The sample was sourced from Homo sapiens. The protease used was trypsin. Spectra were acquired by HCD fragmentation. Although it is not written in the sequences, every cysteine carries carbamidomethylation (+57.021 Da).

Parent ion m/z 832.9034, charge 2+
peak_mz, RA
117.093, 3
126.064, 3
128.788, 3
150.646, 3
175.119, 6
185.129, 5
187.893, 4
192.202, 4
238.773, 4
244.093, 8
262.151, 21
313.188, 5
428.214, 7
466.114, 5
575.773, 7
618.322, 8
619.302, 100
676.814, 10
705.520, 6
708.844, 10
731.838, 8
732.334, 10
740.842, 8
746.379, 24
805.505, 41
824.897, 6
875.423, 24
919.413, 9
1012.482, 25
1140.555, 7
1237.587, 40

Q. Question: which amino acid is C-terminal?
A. Arginine (R)

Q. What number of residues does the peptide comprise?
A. 15 amino acid residues.

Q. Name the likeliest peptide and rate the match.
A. LAQDPQHEQGGLESR
Certainty: 99%

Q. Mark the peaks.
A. {"y1 +R": 175.119, "y2 +S": 262.151, "y6": 618.322, "y7 +Q": 746.379, "y8 +E": 875.423, "y9 +H": 1012.482, "y11 +PQ": 1237.587, "y11++": 619.302, "y12++ +D": 676.814, "y13++ +Q": 740.842, "b2 +LA": 185.129, "b3 +Q": 313.188, "b4 +D": 428.214, "y13-H2O++": 731.838, "y13-NH3++": 732.334, "internal QD": 244.093}